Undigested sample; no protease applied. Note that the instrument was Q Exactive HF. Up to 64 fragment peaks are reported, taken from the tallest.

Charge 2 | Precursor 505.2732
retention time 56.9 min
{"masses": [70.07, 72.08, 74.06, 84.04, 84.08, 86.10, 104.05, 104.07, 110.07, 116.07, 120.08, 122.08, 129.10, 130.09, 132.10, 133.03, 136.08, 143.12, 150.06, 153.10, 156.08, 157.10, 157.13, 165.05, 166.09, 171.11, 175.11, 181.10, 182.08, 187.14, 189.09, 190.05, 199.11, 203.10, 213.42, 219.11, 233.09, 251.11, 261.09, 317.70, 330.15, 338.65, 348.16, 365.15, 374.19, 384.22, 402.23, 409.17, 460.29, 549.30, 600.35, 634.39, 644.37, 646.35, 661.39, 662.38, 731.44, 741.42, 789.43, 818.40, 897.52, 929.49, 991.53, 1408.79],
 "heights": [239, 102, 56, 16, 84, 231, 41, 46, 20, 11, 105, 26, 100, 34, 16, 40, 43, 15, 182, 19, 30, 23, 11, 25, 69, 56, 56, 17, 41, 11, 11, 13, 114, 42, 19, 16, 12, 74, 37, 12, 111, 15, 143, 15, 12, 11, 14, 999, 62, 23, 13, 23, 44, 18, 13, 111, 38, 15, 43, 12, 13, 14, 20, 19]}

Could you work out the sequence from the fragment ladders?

The precursor's neutral mass is 1008.532 Da, given m/z 505.2732 and charge 2+.

Starting from water plus a proton (19.018), the y series reads from the C-terminus:
y1 150.06: +131.04 = M
y2 251.11: +101.05 = T
y3 348.16: +97.05 = P
Last y ion to MH+: 661.38 = a gap that this step does not resolve

b fragments, read from the N-terminus, starting with one proton (1.007):
b2 203.10: +202.09 = a gap consistent with A + M, or C + V, or T + T
b4 402.23: +199.13 = a gap consistent with A + K
b5 549.30: +147.07 = F
b6 662.38: +113.08 = L/I
The last b ion falls 329.15 short of MH+ minus water, which corresponds to a gap that this step does not resolve

The steps fix [gap 202.09][gap 199.13]FLPTM, where a mass stands for residues that they leave open. L is written for L/I.

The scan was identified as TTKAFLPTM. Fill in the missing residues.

Gap 202.09 -> TT (202.095)
Gap 199.13 -> KA (199.132)
The peptide's calculated mass is 1008.531 Da.

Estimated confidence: 0.99
Peak labels:
150.06,y1
251.11,y2
348.16,y3
203.10,b2
402.23,b4
549.30,b5
662.38,b6
233.09,y2-H2O
330.15,y3-H2O
789.43,y7-H2O
384.22,b4-H2O
644.37,b6-H2O
741.42,b7-H2O
74.06,a1
175.11,a2
634.39,a6
460.29,internal-KAFL
70.07,imm P
84.08,imm K-NH3
86.10,imm L/I
104.05,imm M
120.08,imm F